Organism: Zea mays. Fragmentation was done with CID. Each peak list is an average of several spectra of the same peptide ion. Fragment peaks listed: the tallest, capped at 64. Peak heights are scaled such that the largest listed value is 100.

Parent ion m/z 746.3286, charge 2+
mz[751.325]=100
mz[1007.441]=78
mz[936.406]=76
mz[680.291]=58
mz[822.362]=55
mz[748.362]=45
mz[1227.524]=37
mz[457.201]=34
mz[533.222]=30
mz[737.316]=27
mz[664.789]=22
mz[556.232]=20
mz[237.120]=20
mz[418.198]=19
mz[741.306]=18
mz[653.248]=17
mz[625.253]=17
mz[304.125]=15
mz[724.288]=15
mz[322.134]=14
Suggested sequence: YTGYANAAFDQDR (prob. 0.99)
Modifications: none
Theoretical neutral mass: 1490.6426 Da
Fragment assignments: 237.120 = a2, 304.125 = b3-H2O, 322.134 = b3, 418.198 = y3, 533.222 = y4, 556.232 = b5, 653.248 = b6-NH3, 664.789 = y12++, 680.291 = y5, 724.288 = b7-NH3, 737.316 = precursor-H2O++, 741.306 = b7, 751.325 = y6, 822.362 = y7, 936.406 = y8, 1007.441 = y9, 1227.524 = y11